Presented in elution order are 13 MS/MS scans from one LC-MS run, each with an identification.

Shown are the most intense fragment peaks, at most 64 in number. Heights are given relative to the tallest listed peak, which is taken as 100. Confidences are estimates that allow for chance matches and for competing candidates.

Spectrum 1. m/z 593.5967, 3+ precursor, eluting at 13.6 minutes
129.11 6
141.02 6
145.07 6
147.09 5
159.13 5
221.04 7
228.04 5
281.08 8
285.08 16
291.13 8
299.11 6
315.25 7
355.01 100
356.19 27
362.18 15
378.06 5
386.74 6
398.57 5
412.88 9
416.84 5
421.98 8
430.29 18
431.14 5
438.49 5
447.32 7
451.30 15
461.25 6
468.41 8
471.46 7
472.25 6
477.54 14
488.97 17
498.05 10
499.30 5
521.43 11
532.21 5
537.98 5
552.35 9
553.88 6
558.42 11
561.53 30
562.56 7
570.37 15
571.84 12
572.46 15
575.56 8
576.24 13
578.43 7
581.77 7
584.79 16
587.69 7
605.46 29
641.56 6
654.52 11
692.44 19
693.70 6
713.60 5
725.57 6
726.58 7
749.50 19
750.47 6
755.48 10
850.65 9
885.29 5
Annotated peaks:
| m/z | ion |
|---|---|
| 412.88 | b(10)-H2O(2+) |
| 421.98 | b(10)(2+) |
| 499.30 | b(6) |
| 552.35 | b(7)-H2O |
| 570.37 | b(7) |
| 605.46 | y(7) |
| 692.44 | y(8) |
| 749.50 | y(9) |
| 750.47 | y(9) iso1 |
| 755.48 | b(9) |
| 850.65 | y(10) |
Rank 1: APGDSAAANSSTGSGADAGSK 99%
Calculated mass: 1777.7715 Da | Explained intensity: 19% | Bonds covered: 8 of 20 | Measured neutral mass: 1777.768 Da

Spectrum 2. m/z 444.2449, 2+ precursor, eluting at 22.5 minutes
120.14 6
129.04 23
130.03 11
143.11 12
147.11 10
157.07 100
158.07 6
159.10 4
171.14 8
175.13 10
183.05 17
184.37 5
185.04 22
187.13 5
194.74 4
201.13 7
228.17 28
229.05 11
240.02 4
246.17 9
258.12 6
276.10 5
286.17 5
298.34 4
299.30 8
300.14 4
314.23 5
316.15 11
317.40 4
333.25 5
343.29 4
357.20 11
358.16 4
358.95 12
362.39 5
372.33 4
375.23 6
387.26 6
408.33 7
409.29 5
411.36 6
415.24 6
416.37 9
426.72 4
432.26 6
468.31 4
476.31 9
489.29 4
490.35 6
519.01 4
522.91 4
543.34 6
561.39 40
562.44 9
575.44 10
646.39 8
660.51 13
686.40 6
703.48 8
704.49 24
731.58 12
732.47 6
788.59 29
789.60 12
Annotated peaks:
| m/z | ion |
|---|---|
| 129.04 | a(2) or y(1)-H2O |
| 147.11 | y(1) |
| 157.07 | b(2) |
| 228.17 | b(3) |
| 246.17 | y(2) |
| 299.30 | a(4) |
| 357.20 | y(3)-H2O or y(7)-H2O(2+) |
| 375.23 | y(3) |
| 490.35 | y(4) |
| 543.34 | y(5)-H2O |
| 561.39 | y(5) |
| 562.44 | y(5) iso1 |
| 660.51 | y(6) |
| 731.58 | y(7) |
| 732.47 | y(7) iso1 |
| 788.59 | y(8) |
| 789.60 | y(8) iso1 |
Rank 1: VGAVADEVK 99%
Calculated mass: 886.4760 Da | Explained intensity: 49% | Bonds covered: 8 of 8 | Measured neutral mass: 886.475 Da

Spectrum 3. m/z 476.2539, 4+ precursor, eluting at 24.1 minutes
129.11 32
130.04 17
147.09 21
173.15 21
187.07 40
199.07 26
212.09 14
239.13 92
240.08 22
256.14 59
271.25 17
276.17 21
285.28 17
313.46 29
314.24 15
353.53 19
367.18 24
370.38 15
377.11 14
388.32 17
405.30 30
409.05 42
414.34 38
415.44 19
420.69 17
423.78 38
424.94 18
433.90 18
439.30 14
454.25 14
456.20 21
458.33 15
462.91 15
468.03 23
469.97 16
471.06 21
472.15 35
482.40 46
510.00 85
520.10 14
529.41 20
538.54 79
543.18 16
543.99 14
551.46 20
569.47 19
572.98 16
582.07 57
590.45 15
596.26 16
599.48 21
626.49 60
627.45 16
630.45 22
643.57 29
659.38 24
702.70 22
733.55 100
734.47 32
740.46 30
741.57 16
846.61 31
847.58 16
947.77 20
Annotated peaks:
| m/z | ion |
|---|---|
| 147.09 | y(1) |
| 256.14 | b(2) |
| 276.17 | y(2) |
| 285.28 | b(5)(2+) |
| 414.34 | b(8)(2+) |
| 423.78 | y(7)(2+) |
| 433.90 | b(9)-H2O(2+) |
| 472.15 | prec-H2O(4+) |
| 482.40 | b(4) |
| 510.00 | y(9)(2+) |
| 538.54 | y(10)(2+) |
| 569.47 | b(5) |
| 582.07 | y(11)(2+) |
| 626.49 | b(6) |
| 627.45 | b(6) iso1 |
| 733.55 | y(6) |
| 734.47 | y(6) iso1 |
| 740.46 | b(7) |
| 741.57 | b(7) iso1 |
| 846.61 | y(7) |
| 847.58 | y(7) iso1 |
| 947.77 | y(8) |
Rank 1: VRPESGNSGATLSEKLEK 99%
Calculated mass: 1900.9854 Da | Explained intensity: 48% | Bonds covered: 12 of 17 | Measured neutral mass: 1900.986 Da

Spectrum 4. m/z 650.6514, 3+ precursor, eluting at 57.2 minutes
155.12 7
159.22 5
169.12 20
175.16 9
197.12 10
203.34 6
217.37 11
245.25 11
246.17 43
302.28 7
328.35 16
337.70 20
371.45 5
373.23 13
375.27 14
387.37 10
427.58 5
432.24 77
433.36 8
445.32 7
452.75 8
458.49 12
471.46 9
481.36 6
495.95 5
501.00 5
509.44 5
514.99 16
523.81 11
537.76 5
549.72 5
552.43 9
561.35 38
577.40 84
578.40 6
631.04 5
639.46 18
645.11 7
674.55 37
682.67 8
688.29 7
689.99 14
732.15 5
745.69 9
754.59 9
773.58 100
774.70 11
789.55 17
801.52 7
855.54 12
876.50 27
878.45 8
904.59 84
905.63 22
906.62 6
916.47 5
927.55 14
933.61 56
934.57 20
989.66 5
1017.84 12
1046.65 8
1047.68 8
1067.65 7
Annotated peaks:
| m/z | ion |
|---|---|
| 175.16 | y(1) |
| 246.17 | y(2) |
| 337.70 | b(6)(2+) or y(6)(2+) |
| 375.27 | y(3) |
| 387.37 | b(7)(2+) |
| 432.24 | y(4) |
| 433.36 | y(4) iso1 |
| 458.49 | y(9)-H2O(2+) |
| 509.44 | b(9)(2+) |
| 514.99 | y(10)-H2O(2+) |
| 523.81 | y(10)(2+) |
| 561.35 | y(5) |
| 577.40 | b(5) |
| 578.40 | b(5) iso1 |
| 645.11 | prec-H2O(3+) |
| 674.55 | y(6) or b(6) |
| 773.58 | b(7) |
| 774.70 | b(7) iso1 |
| 789.55 | y(7) |
| 876.50 | y(8) |
| 904.59 | b(8) |
| 905.63 | b(8) iso1 |
| 933.61 | y(9) |
| 934.57 | y(9) iso1 |
| 1017.84 | b(9) |
| 1046.65 | y(10) |
Rank 1: RAGYEPVMLGSDLEGEAR 99%
Calculated mass: 1948.9313 Da | Explained intensity: 70% | Bonds covered: 11 of 17 | Measured neutral mass: 1948.932 Da

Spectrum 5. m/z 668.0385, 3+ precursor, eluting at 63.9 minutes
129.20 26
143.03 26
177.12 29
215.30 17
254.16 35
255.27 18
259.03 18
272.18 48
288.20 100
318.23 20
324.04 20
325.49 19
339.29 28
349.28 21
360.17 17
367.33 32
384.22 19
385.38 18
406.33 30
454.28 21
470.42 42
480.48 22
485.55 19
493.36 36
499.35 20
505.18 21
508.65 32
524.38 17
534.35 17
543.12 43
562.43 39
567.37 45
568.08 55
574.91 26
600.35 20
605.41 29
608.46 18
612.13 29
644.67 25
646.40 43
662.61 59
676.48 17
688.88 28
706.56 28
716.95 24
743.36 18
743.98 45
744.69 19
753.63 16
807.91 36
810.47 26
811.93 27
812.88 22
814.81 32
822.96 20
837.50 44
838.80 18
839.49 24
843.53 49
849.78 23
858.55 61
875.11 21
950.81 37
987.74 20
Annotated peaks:
| m/z | ion |
|---|---|
| 177.12 | a(2) |
| 288.20 | y(2) |
| 318.23 | b(3) |
| 499.35 | b(5)-H2O or b(10)-H2O(2+) |
| 508.65 | b(10)(2+) |
| 562.43 | y(15)(3+) |
| 600.35 | y(16)(3+) |
| 605.41 | b(12)-H2O(2+) |
| 646.40 | y(5) |
| 743.36 | y(13)(2+) or b(14)(2+) |
| 807.91 | y(14)(2+) |
| 987.74 | y(8) |
Rank 1: GFIAKGELQALVEKDDLR 90%
Calculated mass: 2001.0895 Da | Explained intensity: 22% | Bonds covered: 6 of 17 | Measured neutral mass: 2001.094 Da

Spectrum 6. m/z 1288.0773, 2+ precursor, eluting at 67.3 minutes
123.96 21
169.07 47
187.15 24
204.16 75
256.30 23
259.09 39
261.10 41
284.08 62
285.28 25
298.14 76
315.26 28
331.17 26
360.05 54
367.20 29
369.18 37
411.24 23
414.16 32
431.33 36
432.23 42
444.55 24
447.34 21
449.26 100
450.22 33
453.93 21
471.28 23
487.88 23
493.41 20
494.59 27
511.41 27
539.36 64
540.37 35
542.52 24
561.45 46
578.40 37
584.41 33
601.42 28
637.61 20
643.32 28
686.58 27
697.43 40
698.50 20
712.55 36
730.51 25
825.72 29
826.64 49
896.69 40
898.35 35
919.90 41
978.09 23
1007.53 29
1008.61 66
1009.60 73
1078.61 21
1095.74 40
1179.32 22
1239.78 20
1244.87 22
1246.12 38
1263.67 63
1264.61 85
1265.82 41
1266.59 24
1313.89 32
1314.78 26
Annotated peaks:
| m/z | ion |
|---|---|
| 187.15 | y(2)-NH3 |
| 204.16 | y(2) |
| 261.10 | y(3) |
| 331.17 | y(4)-NH3 |
| 449.26 | y(5) |
| 450.22 | y(5) iso1 |
| 511.41 | a(6) |
| 539.36 | b(6) |
| 578.40 | y(6) |
| 697.43 | b(8) |
| 698.50 | b(8) iso1 |
| 825.72 | b(9) |
| 896.69 | b(10) |
| 1008.61 | y(10) |
| 1078.61 | y(11)-NH3 |
| 1095.74 | y(11) |
| 1263.67 | y(13) |
Rank 1: IGAPAESAQADETAPASPADFETSGNA 90%
Calculated mass: 2574.1358 Da | Explained intensity: 32% | Bonds covered: 11 of 26 | Measured neutral mass: 2574.140 Da

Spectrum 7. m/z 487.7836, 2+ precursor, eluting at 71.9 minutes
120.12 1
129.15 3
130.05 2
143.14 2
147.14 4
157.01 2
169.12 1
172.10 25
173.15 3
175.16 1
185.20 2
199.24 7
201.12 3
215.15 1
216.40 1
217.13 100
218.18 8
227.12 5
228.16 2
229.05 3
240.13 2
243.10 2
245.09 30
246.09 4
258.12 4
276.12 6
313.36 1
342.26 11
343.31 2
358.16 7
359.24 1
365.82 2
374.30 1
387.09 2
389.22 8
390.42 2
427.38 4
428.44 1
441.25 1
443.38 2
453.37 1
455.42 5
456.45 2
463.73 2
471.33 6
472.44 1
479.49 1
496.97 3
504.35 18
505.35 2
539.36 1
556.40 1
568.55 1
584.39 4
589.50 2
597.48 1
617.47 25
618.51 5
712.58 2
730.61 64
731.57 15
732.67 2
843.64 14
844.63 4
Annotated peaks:
| m/z | ion |
|---|---|
| 129.15 | y(1)-H2O |
| 147.14 | y(1) |
| 217.13 | a(2) |
| 227.12 | b(2)-H2O |
| 245.09 | b(2) |
| 258.12 | y(2)-H2O |
| 276.12 | y(2) |
| 358.16 | b(3) |
| 359.24 | b(3) iso1 |
| 389.22 | y(3) |
| 390.42 | y(3) iso1 |
| 471.33 | b(4) |
| 472.44 | b(4) iso1 |
| 504.35 | y(4) |
| 505.35 | y(4) iso1 |
| 617.47 | y(5) |
| 618.51 | y(5) iso1 |
| 730.61 | y(6) |
| 731.57 | y(6) iso1 |
| 843.64 | y(7) |
| 844.63 | y(7) iso1 |
Rank 1: MLLIDLEK 99%
Calculated mass: 973.5518 Da | Explained intensity: 72% | Bonds covered: 7 of 7 | Measured neutral mass: 973.553 Da

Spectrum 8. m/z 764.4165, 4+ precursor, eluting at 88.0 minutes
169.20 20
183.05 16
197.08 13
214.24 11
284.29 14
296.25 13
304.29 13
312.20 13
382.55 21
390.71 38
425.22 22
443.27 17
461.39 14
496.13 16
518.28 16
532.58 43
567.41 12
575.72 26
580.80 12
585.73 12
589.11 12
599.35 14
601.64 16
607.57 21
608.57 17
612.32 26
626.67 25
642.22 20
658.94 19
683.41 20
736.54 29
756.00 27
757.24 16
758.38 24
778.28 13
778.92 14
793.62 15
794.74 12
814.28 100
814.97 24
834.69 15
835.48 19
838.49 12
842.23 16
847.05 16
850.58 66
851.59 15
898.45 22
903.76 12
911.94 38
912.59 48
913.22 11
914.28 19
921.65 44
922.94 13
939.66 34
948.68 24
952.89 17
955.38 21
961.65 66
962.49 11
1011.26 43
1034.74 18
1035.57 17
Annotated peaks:
| m/z | ion |
|---|---|
| 284.29 | y(2) |
| 425.22 | b(4) |
| 607.57 | y(5) |
| 736.54 | y(6) |
| 793.62 | y(7) |
| 814.28 | b(15)(2+) |
| 850.58 | y(8) |
| 851.59 | y(8) iso1 |
| 911.94 | b(17)(2+) |
| 921.65 | y(9) |
| 961.65 | b(18)(2+) |
| 1011.26 | b(19)(2+) |
| 1034.74 | y(10) |
Rank 1: LPVDEALESVREC[Carbamidomethyl]GAPVVVIAGGEPLLHK 99%
Calculated mass: 3053.6220 Da | Explained intensity: 34% | Bonds covered: 11 of 28 | Measured neutral mass: 3053.637 Da

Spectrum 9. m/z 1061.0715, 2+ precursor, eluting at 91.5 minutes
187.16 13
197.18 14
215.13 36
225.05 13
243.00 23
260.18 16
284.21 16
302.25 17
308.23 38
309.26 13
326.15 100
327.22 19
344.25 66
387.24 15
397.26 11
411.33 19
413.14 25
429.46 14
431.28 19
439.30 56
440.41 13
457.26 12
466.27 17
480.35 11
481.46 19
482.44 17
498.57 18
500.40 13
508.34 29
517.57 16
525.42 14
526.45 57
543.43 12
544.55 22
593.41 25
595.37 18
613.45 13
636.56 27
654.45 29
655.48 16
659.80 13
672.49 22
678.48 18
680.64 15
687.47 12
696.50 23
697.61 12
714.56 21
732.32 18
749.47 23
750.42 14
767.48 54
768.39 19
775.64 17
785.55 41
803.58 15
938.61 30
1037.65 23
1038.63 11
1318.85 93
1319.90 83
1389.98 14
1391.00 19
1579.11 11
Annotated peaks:
| m/z | ion |
|---|---|
| 215.13 | a(2) |
| 260.18 | y(2) |
| 326.15 | b(3)-H2O |
| 344.25 | b(3) |
| 429.46 | a(4) |
| 439.30 | b(4)-H2O |
| 440.41 | b(4)-H2O iso1 |
| 457.26 | b(4) |
| 500.40 | y(5)-NH3 |
| 517.57 | y(5) |
| 526.45 | b(5)-H2O |
| 613.45 | b(6)-H2O |
| 714.56 | b(7)-H2O |
| 775.64 | y(7) or a(8) |
| 785.55 | b(8)-H2O |
| 803.58 | b(8) |
| 938.61 | y(8) |
| 1037.65 | y(9) |
| 1038.63 | y(9) iso1 |
| 1318.85 | y(12) |
| 1319.90 | y(12) iso1 |
| 1389.98 | y(13) |
Rank 1: ELTLSSTAPALVYEEGSLIK 99%
Calculated mass: 2120.1253 Da | Explained intensity: 49% | Bonds covered: 8 of 19 | Measured neutral mass: 2120.128 Da

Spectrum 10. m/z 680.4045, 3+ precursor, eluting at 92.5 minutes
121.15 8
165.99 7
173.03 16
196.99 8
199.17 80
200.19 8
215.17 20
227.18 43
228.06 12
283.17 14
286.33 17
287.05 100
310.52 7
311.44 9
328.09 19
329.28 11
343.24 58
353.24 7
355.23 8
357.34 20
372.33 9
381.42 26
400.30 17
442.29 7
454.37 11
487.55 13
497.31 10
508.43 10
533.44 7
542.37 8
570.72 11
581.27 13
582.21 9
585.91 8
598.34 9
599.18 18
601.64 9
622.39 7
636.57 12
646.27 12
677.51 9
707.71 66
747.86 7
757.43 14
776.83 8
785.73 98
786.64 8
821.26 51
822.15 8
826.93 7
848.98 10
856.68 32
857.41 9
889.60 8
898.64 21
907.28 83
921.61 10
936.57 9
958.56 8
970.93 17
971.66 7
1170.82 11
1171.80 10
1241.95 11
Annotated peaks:
| m/z | ion |
|---|---|
| 199.17 | a(2) |
| 227.18 | b(2) |
| 286.33 | y(2)-NH3 |
| 310.52 | b(3)-H2O |
| 381.42 | b(4)-H2O |
| 487.55 | y(4) |
| 533.44 | y(10)-H2O(2+) |
| 585.91 | y(11)(2+) |
| 601.64 | y(5) |
| 707.71 | y(14)(2+) |
| 757.43 | y(15)(2+) |
| 785.73 | y(7) or y(16)(2+) |
| 821.26 | y(17)(2+) |
| 856.68 | y(8) |
| 907.28 | y(19)(2+) |
| 970.93 | y(9) |
| 1170.82 | y(11) |
| 1171.80 | y(11) iso1 |
| 1241.95 | y(12) |
Rank 1: ILTAAGVTAASLNAAINALRK 99%
Calculated mass: 2038.1899 Da | Explained intensity: 49% | Bonds covered: 10 of 20 | Measured neutral mass: 2038.192 Da

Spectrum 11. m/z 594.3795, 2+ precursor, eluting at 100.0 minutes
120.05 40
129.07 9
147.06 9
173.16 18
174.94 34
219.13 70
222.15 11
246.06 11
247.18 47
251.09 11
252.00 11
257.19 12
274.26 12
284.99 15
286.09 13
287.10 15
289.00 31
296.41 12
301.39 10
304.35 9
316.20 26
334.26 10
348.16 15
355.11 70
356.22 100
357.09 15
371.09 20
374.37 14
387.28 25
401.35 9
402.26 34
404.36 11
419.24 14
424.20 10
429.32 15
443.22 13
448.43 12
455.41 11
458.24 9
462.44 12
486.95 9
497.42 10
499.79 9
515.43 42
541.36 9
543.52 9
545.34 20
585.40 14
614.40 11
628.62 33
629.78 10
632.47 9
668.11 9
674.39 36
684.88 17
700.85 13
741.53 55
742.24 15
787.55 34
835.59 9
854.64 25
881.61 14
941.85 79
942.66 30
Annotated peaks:
| m/z | ion |
|---|---|
| 120.05 | immonium F |
| 219.13 | a(2) |
| 247.18 | b(2) |
| 257.19 | y(2)-NH3 |
| 274.26 | y(2) |
| 316.20 | b(3)-H2O |
| 334.26 | b(3) |
| 387.28 | y(3) |
| 429.32 | b(4)-H2O |
| 497.42 | y(4)-H2O |
| 515.43 | y(4) |
| 585.40 | prec-H2O(2+) |
| 628.62 | y(5) |
| 629.78 | y(5) iso1 |
| 741.53 | y(6) |
| 854.64 | y(7) |
| 941.85 | y(8) |
| 942.66 | y(8) iso1 |
Rank 1: VFSILLQLVR 99%
Calculated mass: 1186.7438 Da | Explained intensity: 41% | Bonds covered: 7 of 9 | Measured neutral mass: 1186.744 Da

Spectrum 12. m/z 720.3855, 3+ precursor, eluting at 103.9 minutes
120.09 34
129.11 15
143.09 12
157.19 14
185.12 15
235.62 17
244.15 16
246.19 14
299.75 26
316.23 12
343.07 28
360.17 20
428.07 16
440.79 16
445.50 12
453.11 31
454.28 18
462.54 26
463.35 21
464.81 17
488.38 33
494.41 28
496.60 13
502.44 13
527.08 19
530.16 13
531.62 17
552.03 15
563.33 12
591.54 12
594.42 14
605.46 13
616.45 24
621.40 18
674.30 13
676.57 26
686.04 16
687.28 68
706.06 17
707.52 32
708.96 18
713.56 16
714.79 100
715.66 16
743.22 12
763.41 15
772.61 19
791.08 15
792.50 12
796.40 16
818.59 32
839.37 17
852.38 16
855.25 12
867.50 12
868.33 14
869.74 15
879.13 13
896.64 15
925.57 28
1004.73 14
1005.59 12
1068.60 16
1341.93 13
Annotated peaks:
| m/z | ion |
|---|---|
| 120.09 | immonium F |
| 143.09 | a(2) |
| 157.19 | y(1)-H2O |
| 360.17 | y(4) |
| 488.38 | y(5) |
| 616.45 | y(6) |
| 687.28 | y(7) |
| 714.79 | prec-H2O(3+) |
| 772.61 | b(17)(2+) |
| 925.57 | b(11) |
| 1004.73 | y(10) |
Rank 1: AVGQGTGLGLAMVFGLAQQAGGR 90%
Calculated mass: 2158.1317 Da | Explained intensity: 29% | Bonds covered: 6 of 22 | Measured neutral mass: 2158.135 Da

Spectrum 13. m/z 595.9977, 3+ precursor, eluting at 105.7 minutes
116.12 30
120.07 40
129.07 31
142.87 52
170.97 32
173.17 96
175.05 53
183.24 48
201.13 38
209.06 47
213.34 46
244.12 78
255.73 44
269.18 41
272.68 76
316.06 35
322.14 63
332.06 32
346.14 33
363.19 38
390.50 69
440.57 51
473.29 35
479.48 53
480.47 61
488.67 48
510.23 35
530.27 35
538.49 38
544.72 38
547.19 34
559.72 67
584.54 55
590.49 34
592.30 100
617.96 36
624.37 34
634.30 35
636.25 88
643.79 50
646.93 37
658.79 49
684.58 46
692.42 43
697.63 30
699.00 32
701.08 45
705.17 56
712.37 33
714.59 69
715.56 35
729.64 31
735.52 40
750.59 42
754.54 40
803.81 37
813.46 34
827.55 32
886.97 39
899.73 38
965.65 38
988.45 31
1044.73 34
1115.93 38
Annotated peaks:
| m/z | ion |
|---|---|
| 480.47 | b(10)(2+) |
| 592.30 | y(12)(2+) |
| 714.59 | y(7) or b(15)(2+) |
| 827.55 | y(8) |
Rank 1: MSVGDIVAEGLAVQGLVK 90%
Calculated mass: 1784.9706 Da | Explained intensity: 9% | Bonds covered: 2 of 17 | Measured neutral mass: 1784.971 Da

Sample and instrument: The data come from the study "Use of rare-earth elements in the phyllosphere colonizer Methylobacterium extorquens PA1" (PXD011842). This one is from Methylorubrum extorquens PA1. Conditions of this sample: strain: PA1; material: bacterial cells. For digestion, trypsin was used. Fragmentation by HCD; spectra measured on Orbitrap Fusion. Low-resolution MS/MS; allow 0.5 m/z on fragment masses.